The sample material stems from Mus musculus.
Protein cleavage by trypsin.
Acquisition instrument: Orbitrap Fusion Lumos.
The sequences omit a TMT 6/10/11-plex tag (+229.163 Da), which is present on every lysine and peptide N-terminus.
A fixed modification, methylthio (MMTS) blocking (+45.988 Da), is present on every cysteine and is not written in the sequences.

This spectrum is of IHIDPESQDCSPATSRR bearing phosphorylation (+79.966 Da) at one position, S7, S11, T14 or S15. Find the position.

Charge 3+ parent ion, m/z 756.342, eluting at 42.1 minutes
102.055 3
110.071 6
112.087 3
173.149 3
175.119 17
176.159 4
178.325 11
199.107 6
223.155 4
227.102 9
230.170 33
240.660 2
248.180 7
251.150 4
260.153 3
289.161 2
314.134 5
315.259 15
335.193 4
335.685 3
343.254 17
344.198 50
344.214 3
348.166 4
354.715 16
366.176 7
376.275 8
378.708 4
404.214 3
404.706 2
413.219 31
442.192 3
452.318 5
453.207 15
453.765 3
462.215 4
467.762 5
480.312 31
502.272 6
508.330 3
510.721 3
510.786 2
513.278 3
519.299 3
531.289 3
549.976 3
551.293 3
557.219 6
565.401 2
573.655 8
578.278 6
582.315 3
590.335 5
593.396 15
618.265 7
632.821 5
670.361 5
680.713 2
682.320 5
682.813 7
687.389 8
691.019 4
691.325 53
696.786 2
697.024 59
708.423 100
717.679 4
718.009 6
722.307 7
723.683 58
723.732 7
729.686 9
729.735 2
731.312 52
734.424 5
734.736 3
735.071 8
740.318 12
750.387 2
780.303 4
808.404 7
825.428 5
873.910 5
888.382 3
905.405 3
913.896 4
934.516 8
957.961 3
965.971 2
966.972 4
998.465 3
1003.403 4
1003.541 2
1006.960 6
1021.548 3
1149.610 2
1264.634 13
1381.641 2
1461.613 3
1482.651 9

The site turns out to be S11: IHIDPESQDCS[Phospho]PATSRR. With the modification on S11 there is a fit to y6(2+) at 344.198, y5 at 590.335 and y6 at 687.389; with it on T14 there is not. The assignment to S11 agrees with b9(2+) at 632.821, b7 at 1021.548 and b9 at 1264.634, while the assignment to S7 does not. Ion evidence (y6(2+) at 344.198, y5 at 590.335 and y6 at 687.389) fits S11, not S15.

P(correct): 0.99
Assigned peaks:
* 102.06 = imm(E)
* 110.07 = imm(H)
* 112.09 = imm(R-NH3)
* 175.12 = y1
* 199.11 = internal PE-CO
* 227.10 = internal PE
* 230.17 = whole tag
* 240.66 = b2(2+)
* 251.15 = y4-H2O(2+)
* 260.15 = y4(2+)
* 314.13 = internal PES
* 315.26 = a1
* 335.19 = y6-H2O(2+)
* 335.69 = y6-NH3(2+)
* 343.25 = b1
* 344.20 = y6(2+)
* 354.72 = b4(2+)
* 366.18 = internal HID
* 378.71 = y7-H3PO4(2+)
* 442.19 = internal PESQ
* 452.32 = a2
* 453.21 = y8-H3PO4(2+)
* 467.76 = b6(2+)
* 480.31 = b2
* 502.27 = y4-NH3
* 510.72 = y9-H3PO4(2+)
* 513.28 = internal PATSR
* 519.30 = y4
* 557.22 = internal PESQD
* 565.40 = a3
* 590.34 = y5
* 593.40 = b3
* 618.27 = y11-H3PO4(2+)
* 632.82 = b9(2+)
* 670.36 = y6-NH3
* 687.39 = y6
* 708.42 = b4
* 723.68 = p-H3PO4(3+)
* 731.31 = y13-H3PO4(2+)
* 780.30 = y13(2+)
* 905.41 = y8-H3PO4
* 913.90 = y16-H3PO4(2+)
* 934.52 = b6
* 1003.54 = b7-H2O
* 1021.55 = b7
* 1149.61 = b8
* 1264.63 = b9
* 1461.61 = y13-H3PO4
* 1482.65 = b11-H3PO4